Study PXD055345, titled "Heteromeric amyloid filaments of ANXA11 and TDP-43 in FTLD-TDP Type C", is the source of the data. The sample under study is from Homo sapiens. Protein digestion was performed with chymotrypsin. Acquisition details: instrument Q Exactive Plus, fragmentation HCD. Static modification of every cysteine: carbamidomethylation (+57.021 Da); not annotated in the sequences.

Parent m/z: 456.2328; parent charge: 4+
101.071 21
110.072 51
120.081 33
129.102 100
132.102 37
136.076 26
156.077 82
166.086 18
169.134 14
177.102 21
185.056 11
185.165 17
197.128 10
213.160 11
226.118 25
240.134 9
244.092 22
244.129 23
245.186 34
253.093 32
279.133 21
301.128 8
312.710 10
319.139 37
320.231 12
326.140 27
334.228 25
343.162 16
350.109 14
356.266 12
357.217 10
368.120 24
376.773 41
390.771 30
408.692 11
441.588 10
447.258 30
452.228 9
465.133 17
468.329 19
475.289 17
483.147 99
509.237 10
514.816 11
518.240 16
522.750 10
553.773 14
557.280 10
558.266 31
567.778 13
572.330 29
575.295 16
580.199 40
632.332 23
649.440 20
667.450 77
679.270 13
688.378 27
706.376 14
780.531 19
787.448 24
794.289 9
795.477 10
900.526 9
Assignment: DDHDPVDKIVLQKYH [99%]
Mods: none; Chemical formula: C81H124N22O26; Matched intensity: 50%; Backbone bonds with an ion: 11 of 14; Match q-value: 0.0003; Termini: one end was not made by the enzyme; Order taken from the database: D1-H3, Q12-K13
Ions assigned: 101.07 imm Q; 110.07 imm H; 136.08 imm Y; 156.08 y1; 169.13 internal-PV-CO; 185.17 internal-IV-CO; 197.13 internal-PV; 213.16 internal-IV; 244.13 internal-DK; 253.09 internal-DH; 301.13 y2-H2O; 319.14 y2; 350.11 b3-H2O; 368.12 b3; 447.26 y11 3+; 465.13 b4-H2O; 483.15 b4; 509.24 b9-H2O 2+; 514.82 y8 2+; 518.24 b9 2+; 557.28 y4-H2O; 558.27 y4-NH3; 567.78 b10 2+; 572.33 y9 2+; 575.30 y4; 580.20 b5; 679.27 b6; 688.38 y5; 787.45 y6; 794.29 b7; 900.53 y7